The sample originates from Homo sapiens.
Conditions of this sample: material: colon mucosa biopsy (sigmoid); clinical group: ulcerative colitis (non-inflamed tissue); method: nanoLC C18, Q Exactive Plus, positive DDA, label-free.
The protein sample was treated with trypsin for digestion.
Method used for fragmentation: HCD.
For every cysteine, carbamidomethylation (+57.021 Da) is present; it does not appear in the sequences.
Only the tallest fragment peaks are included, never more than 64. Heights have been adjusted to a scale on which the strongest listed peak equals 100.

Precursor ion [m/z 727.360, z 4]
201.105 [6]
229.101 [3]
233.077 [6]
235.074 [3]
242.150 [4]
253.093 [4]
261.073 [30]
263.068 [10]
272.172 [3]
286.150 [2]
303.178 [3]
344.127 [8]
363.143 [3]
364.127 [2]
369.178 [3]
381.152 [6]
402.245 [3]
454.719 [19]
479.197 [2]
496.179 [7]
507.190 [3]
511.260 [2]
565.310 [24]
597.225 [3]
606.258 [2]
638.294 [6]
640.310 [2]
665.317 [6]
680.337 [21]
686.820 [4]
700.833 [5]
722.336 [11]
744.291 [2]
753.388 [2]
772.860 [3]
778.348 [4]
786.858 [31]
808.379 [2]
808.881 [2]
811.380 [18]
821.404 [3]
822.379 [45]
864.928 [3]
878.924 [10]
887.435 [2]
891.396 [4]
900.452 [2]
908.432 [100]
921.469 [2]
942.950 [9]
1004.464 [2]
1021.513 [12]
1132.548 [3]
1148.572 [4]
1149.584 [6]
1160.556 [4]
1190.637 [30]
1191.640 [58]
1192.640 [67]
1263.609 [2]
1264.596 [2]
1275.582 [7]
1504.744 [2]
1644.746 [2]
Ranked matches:
1) DQHDTFFLRDPAEALQLPMDYVQR at M+1 | very likely, 90%
Elemental formula: C129H193N35O40S; Calculated mass: 2904.3865 Da; Protein match: Phenylalanine--tRNA ligase alpha subunit (FARSA, Q9Y285); Species: Homo sapiens
Fragment matches: 201.105 internal PM-CO; 229.101 internal PM; 242.150 internal LQ; 253.093 internal HD; 286.150 y(2)-NH3; 303.178 y(2); 344.127 internal PMD; 363.143 b(3)-H2O; 364.127 b(3)-NH3; 369.178 internal PAEA; 381.152 b(3); 402.245 y(3); 454.719 y(7)++; 496.179 b(4); 507.190 internal PMDY; 511.260 y(8)++; 565.310 y(4); 597.225 b(5); 606.258 internal PMDYV; 638.294 b(10)++; 680.337 y(5); 686.820 b(11)++; 722.336 b(12)++; 744.291 b(6); 778.348 b(13)-NH3++; 786.858 b(13)++; 811.380 y(6); 822.379 b(14)++; 864.928 y(15)-NH3++; 878.924 b(15)++; 891.396 y(7)-NH3; 908.432 y(7); 942.950 b(16)++; 1021.513 y(8); 1132.548 y(9)-NH3; 1149.584 y(9); 1160.556 b(9); 1275.582 b(10)